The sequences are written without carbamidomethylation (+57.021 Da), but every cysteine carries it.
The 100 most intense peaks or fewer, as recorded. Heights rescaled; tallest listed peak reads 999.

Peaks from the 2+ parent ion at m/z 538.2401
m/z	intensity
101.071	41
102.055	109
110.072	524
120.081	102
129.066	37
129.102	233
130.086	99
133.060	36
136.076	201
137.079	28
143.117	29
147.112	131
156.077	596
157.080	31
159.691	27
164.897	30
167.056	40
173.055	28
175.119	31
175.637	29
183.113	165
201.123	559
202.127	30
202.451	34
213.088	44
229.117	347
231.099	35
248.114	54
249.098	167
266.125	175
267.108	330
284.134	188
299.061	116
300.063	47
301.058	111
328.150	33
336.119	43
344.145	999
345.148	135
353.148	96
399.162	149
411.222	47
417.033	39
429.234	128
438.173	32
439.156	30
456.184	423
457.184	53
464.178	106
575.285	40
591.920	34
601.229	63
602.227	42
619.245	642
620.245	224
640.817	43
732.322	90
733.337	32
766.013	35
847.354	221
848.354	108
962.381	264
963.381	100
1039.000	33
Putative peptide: IDDIYGDQH
Assignment confidence: 99%
Theoretical neutral mass: 1074.4618 Da | Cleavages seen: 8 of 8 | From protein: Glycine dehydrogenase (decarboxylating), mitochondrial (GLDC, P23378) | Residues: 989-997 | Taxon: Homo sapiens | Precursor neutral mass: 1074.466 Da | Residues the ladder does not order: none
Peaks accounted for:
| m/z | ion |
|---|---|
| 344.15 | b3 |
| 619.25 | y5 |
| 156.08 | y1 |
| 201.12 | a2 |
| 110.07 | imm H |
| 456.18 | y4 |
| 229.12 | b2 |
| 267.11 | y2-NH3 |
| 962.38 | y8 |
| 620.25 | y5+i |
| 847.35 | y7 |
| 136.08 | imm Y |
| 284.13 | y2 |
| 266.13 | y2-H2O |
| 399.16 | y3 |
| 345.15 | b3+i |
| 848.35 | y7+i |
| 464.18 | int YGDQ |
| 963.38 | y8+i |
| 732.32 | y6 |
| 601.23 | y5-H2O |
| 457.18 | y4+i |
| 336.12 | int YGD |
| 101.07 | imm Q |
| 438.17 | y4-H2O |
| 157.08 | y1+i |
| 202.13 | a2+i |
| 439.16 | y4-NH3 |
| 137.08 | imm Y+i |
| 173.06 | int GD |

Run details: Taxon: Homo sapiens. Fragmentation = HCD.